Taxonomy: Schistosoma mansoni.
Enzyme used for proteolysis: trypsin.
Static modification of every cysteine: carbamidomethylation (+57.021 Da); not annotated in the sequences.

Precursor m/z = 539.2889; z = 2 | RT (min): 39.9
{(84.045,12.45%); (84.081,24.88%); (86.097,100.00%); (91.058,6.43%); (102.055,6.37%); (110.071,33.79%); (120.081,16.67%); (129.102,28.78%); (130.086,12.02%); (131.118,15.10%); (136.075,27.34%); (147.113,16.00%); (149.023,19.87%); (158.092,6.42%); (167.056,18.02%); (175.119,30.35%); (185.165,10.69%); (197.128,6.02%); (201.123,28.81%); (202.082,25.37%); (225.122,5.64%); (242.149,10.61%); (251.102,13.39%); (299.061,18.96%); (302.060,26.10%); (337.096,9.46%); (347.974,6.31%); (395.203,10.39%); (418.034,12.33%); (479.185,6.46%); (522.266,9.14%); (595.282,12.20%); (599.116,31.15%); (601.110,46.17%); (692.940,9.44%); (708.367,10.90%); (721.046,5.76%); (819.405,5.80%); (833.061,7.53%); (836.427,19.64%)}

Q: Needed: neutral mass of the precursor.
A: Computed: 1076.563 Da. Method: (m/z − 1.00728) × 2.

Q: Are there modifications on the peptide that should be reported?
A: No.

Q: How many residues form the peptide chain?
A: Residues: 9.

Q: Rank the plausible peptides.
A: LQQIAEGYR (prob. 0.99)

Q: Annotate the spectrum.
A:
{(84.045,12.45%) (imm. E-H2O); (84.081,24.88%) (?); (86.097,100.00%) (imm. L/I); (91.058,6.43%) (?); (102.055,6.37%) (imm. E); (110.071,33.79%) (?); (120.081,16.67%) (?); (129.102,28.78%) (?); (130.086,12.02%) (?); (131.118,15.10%) (?); (136.075,27.34%) (imm. Y); (147.113,16.00%) (?); (149.023,19.87%) (?); (158.092,6.42%) (y1-NH3); (167.056,18.02%) (?); (175.119,30.35%) (y1); (185.165,10.69%) (?); (197.128,6.02%) (?); (201.123,28.81%) (?); (202.082,25.37%) (?); (225.122,5.64%) (b2-NH3); (242.149,10.61%) (b2); (251.102,13.39%) (?); (299.061,18.96%) (?); (302.060,26.10%) (?); (337.096,9.46%) (?); (347.974,6.31%) (?); (395.203,10.39%) (y3); (418.034,12.33%) (?); (479.185,6.46%) (?); (522.266,9.14%) (?); (595.282,12.20%) (y5); (599.116,31.15%) (?); (601.110,46.17%) (?); (692.940,9.44%) (?); (708.367,10.90%) (y6); (721.046,5.76%) (?); (819.405,5.80%) (y7-NH3); (833.061,7.53%) (?); (836.427,19.64%) (y7)}

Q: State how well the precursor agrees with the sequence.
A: Theoretical m/z = 539.2880, thus error = +1.7 ppm.

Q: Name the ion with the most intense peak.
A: The m/z 86.097 peak is imm. L/I, meaning the immonium ion of leucine or isoleucine.